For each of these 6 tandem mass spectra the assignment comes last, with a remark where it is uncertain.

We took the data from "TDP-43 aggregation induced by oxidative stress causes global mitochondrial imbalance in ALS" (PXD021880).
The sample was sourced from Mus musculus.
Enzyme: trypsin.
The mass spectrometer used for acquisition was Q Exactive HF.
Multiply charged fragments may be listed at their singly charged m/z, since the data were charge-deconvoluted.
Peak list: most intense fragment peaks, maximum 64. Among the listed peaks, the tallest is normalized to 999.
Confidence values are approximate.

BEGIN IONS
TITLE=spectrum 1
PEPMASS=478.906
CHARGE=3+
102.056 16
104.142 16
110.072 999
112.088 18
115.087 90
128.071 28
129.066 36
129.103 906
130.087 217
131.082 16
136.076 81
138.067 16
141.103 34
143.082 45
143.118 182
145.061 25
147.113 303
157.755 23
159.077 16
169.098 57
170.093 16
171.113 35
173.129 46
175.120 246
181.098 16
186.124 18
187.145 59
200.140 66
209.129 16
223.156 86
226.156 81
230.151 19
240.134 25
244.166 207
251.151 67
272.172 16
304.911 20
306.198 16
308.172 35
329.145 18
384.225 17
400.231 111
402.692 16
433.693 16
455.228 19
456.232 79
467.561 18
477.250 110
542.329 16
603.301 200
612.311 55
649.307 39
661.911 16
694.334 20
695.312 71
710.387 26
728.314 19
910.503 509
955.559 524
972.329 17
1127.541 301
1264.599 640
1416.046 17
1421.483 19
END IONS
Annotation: {"y1": 175.120, "y2": 272.172, "y3": 400.231, "y5": 612.311, "y9": 1127.541, "y10": 1264.599, "y11(3+)": 455.228, "b2": 171.113, "b3": 308.172, "a2": 143.118, "H immonium": 110.072, "R-NH3 immonium": 112.088}
Best candidate: AVHC[Carbamidomethyl]GQR[Methyl]PDQPR
How sure: strong
Matched intensity: 37%
Neutral mass: 1433.696 Da
Residues the ladder does not order: C4-R7, P8-D9

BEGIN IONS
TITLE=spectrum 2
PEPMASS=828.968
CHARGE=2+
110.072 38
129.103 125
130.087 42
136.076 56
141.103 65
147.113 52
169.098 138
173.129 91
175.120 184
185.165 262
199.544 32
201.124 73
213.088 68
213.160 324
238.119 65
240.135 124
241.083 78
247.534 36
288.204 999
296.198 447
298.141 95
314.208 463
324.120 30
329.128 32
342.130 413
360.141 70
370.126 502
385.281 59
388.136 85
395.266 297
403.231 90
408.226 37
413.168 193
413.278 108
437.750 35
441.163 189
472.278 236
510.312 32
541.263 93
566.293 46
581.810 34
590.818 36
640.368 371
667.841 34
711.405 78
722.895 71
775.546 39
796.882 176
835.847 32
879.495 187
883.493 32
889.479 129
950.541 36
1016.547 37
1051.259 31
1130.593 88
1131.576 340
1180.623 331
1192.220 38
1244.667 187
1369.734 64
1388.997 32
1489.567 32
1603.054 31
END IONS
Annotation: {"y1": 175.120, "y2": 288.204, "y3": 403.231, "y7": 889.479, "y9": 1131.576, "y9(2+)": 566.293, "y10": 1244.667, "y12(2+)": 722.895, "b2": 213.160, "b3": 314.208, "b4": 413.278, "b12": 1369.734, "b3-H2O": 296.198, "b4-H2O": 395.266, "a2": 185.165, "a4": 385.281, "internal TV-CO": 173.129, "internal TV": 201.124}
Best candidate: VLTVINQTQKEN[Deamidated]LR
How sure: very strong
Matched intensity: 48%
Neutral mass: 1655.921 Da
Residues the ladder does not order: V1-L2, N6-Q7, T8-E11

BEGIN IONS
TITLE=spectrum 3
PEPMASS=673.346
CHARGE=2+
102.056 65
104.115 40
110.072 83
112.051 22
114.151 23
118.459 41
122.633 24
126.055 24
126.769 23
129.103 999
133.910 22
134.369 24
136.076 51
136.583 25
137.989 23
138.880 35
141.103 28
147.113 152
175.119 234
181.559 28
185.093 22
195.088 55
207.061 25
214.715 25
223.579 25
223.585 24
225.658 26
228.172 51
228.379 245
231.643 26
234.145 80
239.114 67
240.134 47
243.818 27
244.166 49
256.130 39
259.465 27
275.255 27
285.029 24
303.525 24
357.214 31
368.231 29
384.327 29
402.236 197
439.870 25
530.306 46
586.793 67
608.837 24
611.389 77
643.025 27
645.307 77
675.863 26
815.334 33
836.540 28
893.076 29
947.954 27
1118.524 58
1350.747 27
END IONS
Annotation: {"y1": 147.113, "y2": 234.145, "y4": 402.236, "y10": 1118.524, "b2": 228.172, "b3": 357.214, "y1-H2O": 129.103, "E immonium": 102.056}
Best candidate: KVEVTEEEPASK
How sure: moderate
Neutral mass: 1344.677 Da

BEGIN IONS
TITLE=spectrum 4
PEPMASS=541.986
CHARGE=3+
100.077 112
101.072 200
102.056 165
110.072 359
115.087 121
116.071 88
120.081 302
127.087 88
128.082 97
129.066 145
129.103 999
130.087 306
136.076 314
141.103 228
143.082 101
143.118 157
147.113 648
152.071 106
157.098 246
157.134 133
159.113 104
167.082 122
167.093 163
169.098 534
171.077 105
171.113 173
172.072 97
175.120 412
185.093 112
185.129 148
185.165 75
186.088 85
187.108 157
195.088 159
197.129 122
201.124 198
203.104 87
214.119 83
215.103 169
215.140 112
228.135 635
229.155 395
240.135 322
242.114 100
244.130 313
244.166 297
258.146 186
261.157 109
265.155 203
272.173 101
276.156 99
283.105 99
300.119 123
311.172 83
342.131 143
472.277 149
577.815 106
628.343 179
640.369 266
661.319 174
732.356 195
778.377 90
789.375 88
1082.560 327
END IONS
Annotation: {"y1": 147.113, "y2": 244.166, "b5": 628.343, "b10(2+)": 577.815, "y1-H2O": 129.103, "y1-NH3": 130.087, "b2-NH3": 240.135, "b4-NH3(2+)": 242.114, "Q immonium": 101.072}
Best candidate: K[Carbamidomethyl]ADQKAVDLQILPK
How sure: very weak
Other candidates: KADQK[Carbamidomethyl]AVDLQILPK - very weak; KAD[Carbamidomethyl]QKAVDLQILPK - very weak
Neutral mass: 1622.936 Da

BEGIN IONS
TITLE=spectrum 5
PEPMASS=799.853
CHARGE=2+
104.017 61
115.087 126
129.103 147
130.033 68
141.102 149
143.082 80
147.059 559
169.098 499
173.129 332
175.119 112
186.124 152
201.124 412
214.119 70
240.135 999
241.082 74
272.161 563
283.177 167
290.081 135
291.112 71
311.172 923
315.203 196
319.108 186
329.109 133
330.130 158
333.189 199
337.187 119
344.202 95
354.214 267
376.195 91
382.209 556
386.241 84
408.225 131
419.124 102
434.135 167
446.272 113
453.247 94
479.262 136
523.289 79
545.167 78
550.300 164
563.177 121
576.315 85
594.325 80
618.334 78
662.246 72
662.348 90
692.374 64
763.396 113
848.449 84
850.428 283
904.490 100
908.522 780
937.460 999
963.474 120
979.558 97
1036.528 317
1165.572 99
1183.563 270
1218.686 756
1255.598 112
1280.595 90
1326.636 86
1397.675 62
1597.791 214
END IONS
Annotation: {"y1": 175.119, "y3": 333.189, "y4": 446.272, "y6": 662.348, "y7": 763.396, "y8": 850.428, "y9": 937.460, "y10": 1036.528, "y11": 1165.572, "y12": 1280.595, "b3": 319.108, "b4": 434.135, "b5": 563.177, "b6": 662.246, "b5-H2O": 545.167, "a3": 291.112, "internal LGT": 272.161, "internal C[Propionamide]DE": 419.124}
Best candidate: SGC[Propionamide]DEVSSTSELGTR
How sure: moderate
Neutral mass: 1597.691 Da

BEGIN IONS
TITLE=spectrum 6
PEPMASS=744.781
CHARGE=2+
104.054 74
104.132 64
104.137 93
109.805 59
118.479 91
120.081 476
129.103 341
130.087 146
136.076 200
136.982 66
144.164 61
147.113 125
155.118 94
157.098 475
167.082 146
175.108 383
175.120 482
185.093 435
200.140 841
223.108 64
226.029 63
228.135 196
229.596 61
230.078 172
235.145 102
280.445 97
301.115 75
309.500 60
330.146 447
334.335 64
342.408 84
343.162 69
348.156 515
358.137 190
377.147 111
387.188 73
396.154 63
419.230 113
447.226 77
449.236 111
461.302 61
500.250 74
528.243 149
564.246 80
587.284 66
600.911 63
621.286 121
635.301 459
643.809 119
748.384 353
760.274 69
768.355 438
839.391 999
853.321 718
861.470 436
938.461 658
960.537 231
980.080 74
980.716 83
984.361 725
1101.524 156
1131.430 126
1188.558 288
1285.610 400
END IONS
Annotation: none
Best candidate: no reliable match
Neutral mass: 1487.547 Da